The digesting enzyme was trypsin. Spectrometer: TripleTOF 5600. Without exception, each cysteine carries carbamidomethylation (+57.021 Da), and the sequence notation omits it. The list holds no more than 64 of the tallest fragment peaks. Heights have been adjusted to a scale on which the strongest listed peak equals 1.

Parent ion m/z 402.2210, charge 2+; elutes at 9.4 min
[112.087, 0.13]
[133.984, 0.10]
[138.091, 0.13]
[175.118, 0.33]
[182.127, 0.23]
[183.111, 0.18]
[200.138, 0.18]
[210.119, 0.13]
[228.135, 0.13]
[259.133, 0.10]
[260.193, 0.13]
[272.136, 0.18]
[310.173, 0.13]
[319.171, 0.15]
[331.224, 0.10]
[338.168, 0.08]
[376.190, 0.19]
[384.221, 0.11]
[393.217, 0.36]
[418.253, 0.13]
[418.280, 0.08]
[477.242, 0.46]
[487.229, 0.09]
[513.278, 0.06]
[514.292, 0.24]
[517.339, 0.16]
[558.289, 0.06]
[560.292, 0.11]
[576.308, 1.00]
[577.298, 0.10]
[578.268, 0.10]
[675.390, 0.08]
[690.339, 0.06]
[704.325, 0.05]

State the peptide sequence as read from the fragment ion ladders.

With m/z 402.2210 and charge 2+, the precursor has a neutral mass of 802.427 Da.

y series read C-terminus first; origin at water plus a proton (19.018):
y1 175.118: +156.100 = R
y3 319.171: +144.053 = a gap (could be G + S, in either order)
y4 376.190: +57.019 = G
y5 477.242: +101.052 = T
y6 576.308: +99.066 = V
y7 675.390: +99.082 = V
Delta (MH+ - last y): 128.04 = Q

The steps fix QVVTG{144.053}R, where a mass stands for residues that they leave open.

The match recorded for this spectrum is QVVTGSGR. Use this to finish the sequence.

- SG: calculated 144.053, observed 144.053
Total: 802.430 Da calculated, 802.427 Da from the precursor.

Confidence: 99%
Peak labels: 576.308 [y6]; 477.242 [y5]; 393.217 [p-H2O²⁺]; 175.118 [y1]; 376.190 [y4]; 200.138 [a2]; 319.171 [y3]; 112.087 [imm(R-NH3)]; 228.135 [b2]; 310.173 [b3-NH3]; 675.390 [y7]; 558.289 [y6-H2O]